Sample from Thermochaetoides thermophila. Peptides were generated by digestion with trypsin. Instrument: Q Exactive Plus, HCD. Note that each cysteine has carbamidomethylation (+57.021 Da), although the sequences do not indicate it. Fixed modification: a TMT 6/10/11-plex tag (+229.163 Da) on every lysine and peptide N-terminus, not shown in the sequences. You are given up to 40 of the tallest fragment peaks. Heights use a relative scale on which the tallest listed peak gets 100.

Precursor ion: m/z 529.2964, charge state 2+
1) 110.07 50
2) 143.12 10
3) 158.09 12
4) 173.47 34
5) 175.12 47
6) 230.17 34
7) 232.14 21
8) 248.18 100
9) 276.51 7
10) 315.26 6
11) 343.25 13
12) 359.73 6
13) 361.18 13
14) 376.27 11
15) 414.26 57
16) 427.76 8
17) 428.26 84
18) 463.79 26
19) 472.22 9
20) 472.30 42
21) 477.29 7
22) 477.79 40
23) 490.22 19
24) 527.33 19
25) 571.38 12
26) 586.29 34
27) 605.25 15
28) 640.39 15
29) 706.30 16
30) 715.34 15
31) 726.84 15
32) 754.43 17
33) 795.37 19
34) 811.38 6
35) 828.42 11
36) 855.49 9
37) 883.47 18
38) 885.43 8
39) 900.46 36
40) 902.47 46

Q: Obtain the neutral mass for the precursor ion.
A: 1056.578 Da [(m/z − 1.00728) × 2].

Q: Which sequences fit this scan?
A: LEPANER
ID confidence: high, 99%

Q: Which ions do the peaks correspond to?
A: 158.09: y_1-NH3 | 175.12: y_1 | 230.17: cleaved tag | 315.26: a_1 | 343.25: b_1 | 472.22: y_4-NH3 | 472.30: b_2 | 586.29: y_5 | 640.39: b_4 | 715.34: y_6 | 754.43: b_5 | 883.47: b_6

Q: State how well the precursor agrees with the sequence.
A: Compared with the calculated m/z (529.2956), the error amounts to +1.5 ppm.